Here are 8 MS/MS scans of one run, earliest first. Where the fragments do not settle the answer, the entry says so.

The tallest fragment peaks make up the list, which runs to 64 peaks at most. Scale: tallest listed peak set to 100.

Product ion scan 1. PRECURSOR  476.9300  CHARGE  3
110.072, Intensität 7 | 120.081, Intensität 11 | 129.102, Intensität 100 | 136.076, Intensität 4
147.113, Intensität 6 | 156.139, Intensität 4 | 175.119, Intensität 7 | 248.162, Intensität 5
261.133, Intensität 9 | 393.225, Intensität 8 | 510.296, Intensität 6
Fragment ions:
120.08  F immonium
129.10  y1-H2O
136.08  Y immonium
147.11  y1
248.16  y2
393.23  y6^2
510.30  y4
Hits:
  VKETADFKVYTK | 0.90
Explained intensity: 84% | Cleavages seen: 4 of 11 | Precursor neutral mass: 1427.768 Da | Order not shown by the fragments: V1-D6, F7-K8, V9-Y10

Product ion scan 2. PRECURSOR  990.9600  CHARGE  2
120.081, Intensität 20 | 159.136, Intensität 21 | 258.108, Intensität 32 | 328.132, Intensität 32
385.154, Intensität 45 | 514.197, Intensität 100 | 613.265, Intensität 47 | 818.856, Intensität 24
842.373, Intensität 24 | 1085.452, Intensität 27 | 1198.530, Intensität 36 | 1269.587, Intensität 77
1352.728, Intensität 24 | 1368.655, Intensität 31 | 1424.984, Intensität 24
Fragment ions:
258.11  internal AGE
328.13  b3
385.15  b4
514.20  b5
613.27  b6
842.37  y7
1085.45  y9
1198.53  y10
1269.59  y11
1368.66  y12
Hits:
  C[Pyro-carbamidomethyl]IAGEVVALNEAESNHER | 0.40
Precursor neutral mass: 1979.905 Da

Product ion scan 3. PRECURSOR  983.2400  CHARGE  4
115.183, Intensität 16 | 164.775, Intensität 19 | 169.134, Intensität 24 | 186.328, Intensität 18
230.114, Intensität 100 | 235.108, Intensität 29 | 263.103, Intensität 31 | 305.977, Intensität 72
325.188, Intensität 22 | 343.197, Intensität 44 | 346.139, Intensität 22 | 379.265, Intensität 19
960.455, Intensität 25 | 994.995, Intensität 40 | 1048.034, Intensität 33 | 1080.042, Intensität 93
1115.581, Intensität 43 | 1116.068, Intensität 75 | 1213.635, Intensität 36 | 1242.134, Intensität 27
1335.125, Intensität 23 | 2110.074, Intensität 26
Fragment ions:
230.11  b2
325.19  b3-H2O
343.20  b3
960.46  y8
995.00  y17^2
1080.04  y19^2
1115.58  y20^2
1213.64  y22^2
1242.13  y23^2
Hits:
  TQLASWSDPTEETGPVAGILDTETLEKVSITEAM[Oxidation]HR isolated at M+1 | 0.60
Precursor neutral mass: 3928.931 Da (M+1 peak)

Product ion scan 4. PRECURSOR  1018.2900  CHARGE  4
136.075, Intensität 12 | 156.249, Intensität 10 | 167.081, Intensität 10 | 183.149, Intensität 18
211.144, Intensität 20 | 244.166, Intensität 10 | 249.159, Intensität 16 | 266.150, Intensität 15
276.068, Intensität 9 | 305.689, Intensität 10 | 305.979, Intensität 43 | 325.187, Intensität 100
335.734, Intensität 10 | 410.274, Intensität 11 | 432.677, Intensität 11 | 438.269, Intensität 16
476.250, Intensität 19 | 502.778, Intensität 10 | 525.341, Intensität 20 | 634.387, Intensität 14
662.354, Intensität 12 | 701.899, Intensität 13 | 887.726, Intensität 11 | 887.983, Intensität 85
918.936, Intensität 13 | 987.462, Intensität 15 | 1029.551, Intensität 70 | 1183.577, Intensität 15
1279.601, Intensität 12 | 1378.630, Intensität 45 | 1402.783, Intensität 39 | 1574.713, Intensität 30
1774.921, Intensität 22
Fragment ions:
136.08  Y immonium
249.16  a2
325.19  internal PLN
438.27  internal PLNI
634.39  internal PVPLNI
701.90  y12^2
887.98  y16^2
987.46  b8
1029.55  y19^2
1378.63  b11
1402.78  y12
Hits:
  IYDPNNNRYEVPVPLNIPSVPSSTPEGQLYDVLIKK isolated at M+1 | 0.50
  IYDPNNNRYEVPVPLN[Deamidated]IPSVPSSTPEGQLYDVLIKK | 0.05
Precursor neutral mass: 4069.131 Da (M+1 peak)

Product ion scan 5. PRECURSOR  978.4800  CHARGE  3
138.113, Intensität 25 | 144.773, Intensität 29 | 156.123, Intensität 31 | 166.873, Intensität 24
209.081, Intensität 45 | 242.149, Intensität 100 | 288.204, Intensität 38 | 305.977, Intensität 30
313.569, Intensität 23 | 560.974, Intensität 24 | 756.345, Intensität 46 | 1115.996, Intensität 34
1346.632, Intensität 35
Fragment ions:
242.15  b2
288.20  y2
756.35  y12^2
1116.00  y18^2
Hits:
  LQLSFISFQLEDSQDC[Carbamidomethyl]SRDFVEIR isolated at M+1 | 0.60
Precursor neutral mass: 2932.418 Da (M+1 peak)

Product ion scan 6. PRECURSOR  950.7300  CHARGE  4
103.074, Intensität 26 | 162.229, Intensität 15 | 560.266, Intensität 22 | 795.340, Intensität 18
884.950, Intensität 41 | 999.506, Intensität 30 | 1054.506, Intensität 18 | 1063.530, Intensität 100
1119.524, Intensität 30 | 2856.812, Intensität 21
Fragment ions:
560.27  y9^2
795.34  y6
884.95  b16^2
1054.51  b19-H2O^2
1063.53  b19^2
1119.52  y9
Hits:
  ALERREEEANVVLTGTVEEILNVDPVQHTYSC[Carbamidomethyl]K isolated at M+1 | 0.50
  ALERREEEANVVLTGTVEEILN[Deamidated]VDPVQHTYSC[Carbamidomethyl]K | 0.10
Precursor neutral mass: 3798.891 Da (M+1 peak)

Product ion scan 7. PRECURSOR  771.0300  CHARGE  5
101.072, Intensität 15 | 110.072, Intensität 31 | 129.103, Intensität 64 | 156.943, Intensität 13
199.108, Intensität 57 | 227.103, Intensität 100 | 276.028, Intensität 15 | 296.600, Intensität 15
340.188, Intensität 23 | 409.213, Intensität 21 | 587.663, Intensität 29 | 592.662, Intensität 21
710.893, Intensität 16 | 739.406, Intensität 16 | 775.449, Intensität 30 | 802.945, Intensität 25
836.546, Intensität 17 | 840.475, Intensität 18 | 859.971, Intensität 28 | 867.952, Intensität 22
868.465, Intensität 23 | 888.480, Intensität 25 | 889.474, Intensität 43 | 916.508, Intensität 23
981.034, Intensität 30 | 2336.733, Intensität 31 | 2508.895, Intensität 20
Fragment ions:
101.07  Q immonium
110.07  H immonium
129.10  y1-H2O
340.19  internal EIP
592.66  y16^3
775.45  y14^2
802.95  b14^2
859.97  b15^2
888.48  y16^2
889.47  y8
916.51  b16^2
981.03  b17^2
Hits:
  KIAELEMGLLHLQQNIEIPEISLPIHPM[Oxidation]ITNVAK isolated at M+2 | 0.45
  KIAELEMGLLHLQQNIEIPEISLPIHP[Oxidation]MITNVAK isolated at M+2 | 0.10
Precursor neutral mass: 3850.114 Da (M+2 peak)

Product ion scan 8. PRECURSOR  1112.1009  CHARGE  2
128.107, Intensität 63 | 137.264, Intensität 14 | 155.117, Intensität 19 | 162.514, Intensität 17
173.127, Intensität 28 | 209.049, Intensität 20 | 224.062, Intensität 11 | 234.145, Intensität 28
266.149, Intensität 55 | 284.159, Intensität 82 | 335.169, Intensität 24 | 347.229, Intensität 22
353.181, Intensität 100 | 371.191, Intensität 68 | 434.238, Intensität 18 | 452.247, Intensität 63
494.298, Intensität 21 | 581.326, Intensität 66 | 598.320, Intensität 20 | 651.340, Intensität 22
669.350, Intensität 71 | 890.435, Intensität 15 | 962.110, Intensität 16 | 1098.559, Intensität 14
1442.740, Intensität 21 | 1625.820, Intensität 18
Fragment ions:
128.11  a1
234.15  y2
266.15  b2-H2O
284.16  b2
347.23  y3
353.18  b3-H2O
371.19  b3
452.25  b4-H2O
494.30  y4
581.33  y5
598.32  b5
651.34  b6-H2O
669.35  b6
1625.82  b14-NH3
Hits:
  [Acetyl]-LQSVQALTEIQEFISFISK | 0.40
Precursor neutral mass: 2222.187 Da

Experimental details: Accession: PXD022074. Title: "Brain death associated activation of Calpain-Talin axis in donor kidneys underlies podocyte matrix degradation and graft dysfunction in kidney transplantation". Derived from Homo sapiens. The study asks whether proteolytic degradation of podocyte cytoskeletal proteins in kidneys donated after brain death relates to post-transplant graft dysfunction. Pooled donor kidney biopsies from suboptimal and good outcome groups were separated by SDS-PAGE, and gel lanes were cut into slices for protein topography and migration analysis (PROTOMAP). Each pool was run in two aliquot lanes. Experimental condition: run type: fraction series; material: kidney cortex biopsy, pooled; fraction: gel slice 03. Protease used: trypsin. MS/MS acquired on Q Exactive HF.